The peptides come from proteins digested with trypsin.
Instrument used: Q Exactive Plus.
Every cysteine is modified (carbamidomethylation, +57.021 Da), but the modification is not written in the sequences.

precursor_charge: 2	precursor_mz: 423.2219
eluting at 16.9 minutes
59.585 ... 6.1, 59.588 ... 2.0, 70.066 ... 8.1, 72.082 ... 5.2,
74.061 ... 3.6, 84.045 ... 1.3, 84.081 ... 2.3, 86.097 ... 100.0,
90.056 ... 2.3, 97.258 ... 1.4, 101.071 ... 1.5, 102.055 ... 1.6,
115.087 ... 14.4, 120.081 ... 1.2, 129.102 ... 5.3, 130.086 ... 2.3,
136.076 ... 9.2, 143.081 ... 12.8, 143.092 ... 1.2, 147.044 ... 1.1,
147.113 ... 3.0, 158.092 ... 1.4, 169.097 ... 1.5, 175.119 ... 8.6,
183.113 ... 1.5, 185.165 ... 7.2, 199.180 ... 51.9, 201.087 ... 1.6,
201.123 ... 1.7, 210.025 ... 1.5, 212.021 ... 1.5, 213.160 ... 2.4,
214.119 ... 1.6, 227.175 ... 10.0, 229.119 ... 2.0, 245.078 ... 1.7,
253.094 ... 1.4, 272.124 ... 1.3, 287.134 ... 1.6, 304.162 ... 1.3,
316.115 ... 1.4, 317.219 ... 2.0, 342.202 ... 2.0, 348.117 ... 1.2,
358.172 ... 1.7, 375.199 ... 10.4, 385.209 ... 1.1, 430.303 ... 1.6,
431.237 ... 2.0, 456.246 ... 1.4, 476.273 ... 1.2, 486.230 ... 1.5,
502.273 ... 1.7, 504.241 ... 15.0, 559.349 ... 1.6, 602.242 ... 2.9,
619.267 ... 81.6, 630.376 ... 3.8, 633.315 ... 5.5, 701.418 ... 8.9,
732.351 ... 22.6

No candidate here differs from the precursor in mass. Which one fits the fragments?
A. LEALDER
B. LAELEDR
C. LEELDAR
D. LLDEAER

Pick D, LLDEAER. b and y ions matched: 3 for A, 2 for B, 2 for C and 8 for D.

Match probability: 99%
Ion assignments: 175.119 (y1); 304.162 (y2); 375.199 (y3); 504.241 (y4); 619.267 (y5); 732.351 (y6); 227.175 (b2); 342.202 (b3); 158.092 (y1-NH3); 287.134 (y2-NH3); 358.172 (y3-NH3); 486.230 (y4-H2O); 602.242 (y5-NH3); 199.180 (a2); 201.087 (int(EA)); 201.123 (int(LD-CO)); 229.119 (int(LD)); 245.078 (int(DE)); 316.115 (int(DEA)); 84.045 (imm(E-H2O)); 86.097 (imm(L/I)); 102.055 (imm(E))